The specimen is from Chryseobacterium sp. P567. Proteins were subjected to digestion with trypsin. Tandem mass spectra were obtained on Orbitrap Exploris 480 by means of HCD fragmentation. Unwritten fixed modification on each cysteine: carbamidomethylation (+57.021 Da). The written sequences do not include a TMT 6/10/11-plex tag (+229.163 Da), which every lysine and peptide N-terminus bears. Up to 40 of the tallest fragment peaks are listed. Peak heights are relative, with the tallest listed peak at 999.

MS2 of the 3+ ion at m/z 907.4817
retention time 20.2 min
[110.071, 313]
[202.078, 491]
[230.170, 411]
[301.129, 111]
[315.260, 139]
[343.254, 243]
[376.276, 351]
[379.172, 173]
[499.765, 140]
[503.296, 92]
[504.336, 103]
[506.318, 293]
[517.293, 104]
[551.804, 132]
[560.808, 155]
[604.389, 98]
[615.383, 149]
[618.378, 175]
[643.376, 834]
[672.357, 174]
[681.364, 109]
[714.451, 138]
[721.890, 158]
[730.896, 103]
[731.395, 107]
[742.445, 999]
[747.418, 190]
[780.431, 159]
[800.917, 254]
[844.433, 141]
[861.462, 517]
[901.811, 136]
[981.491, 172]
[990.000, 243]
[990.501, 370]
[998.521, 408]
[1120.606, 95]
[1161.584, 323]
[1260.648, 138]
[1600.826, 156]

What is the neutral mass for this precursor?
2719.423 Da, obtained as 3 × (m/z − 1.00728).

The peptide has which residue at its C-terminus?
K, that is, lysine.

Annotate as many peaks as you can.
  376.276 y1 +K
  504.336 y2 +Q
  618.378 y3 +N
  747.418 y4 +E
  861.462 y5 +N
  998.521 y6 +H
  499.765 y6 2+
  1161.584 y7 +Y
  1260.648 y8 +V
  1600.826 y12
  800.917 y12 2+
  844.433 y13 2+ +S
  990.000 y16 2+ +PGH
  343.254 b1 +I
  506.318 b2 +Y
  643.376 b3 +H
  742.445 b4 +V
  517.293 b7 2+ +PGH
  1120.606 b8 +S
  560.808 b8 2+
  681.364 b11 2+ +PGS
  730.896 b12 2+ +V
  780.431 b13 2+ +V
  981.491 y6-NH3
  551.804 b8-H2O 2+
  672.357 b11-H2O 2+
  721.890 b12-H2O 2+
  315.260 a1
  615.383 a3
  714.451 a4
  901.811 precursor-NH3 3+
  301.129 internal-YH
  379.172 internal-PGHS
  110.071 immonium H
  230.170 intact tag
  731.395 b12 2+ M+1
  990.501 y16 2+ M+1

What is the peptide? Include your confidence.
  IYHVPGHSPGSVVYHNENQK: 99%

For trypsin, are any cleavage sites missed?
No site was missed.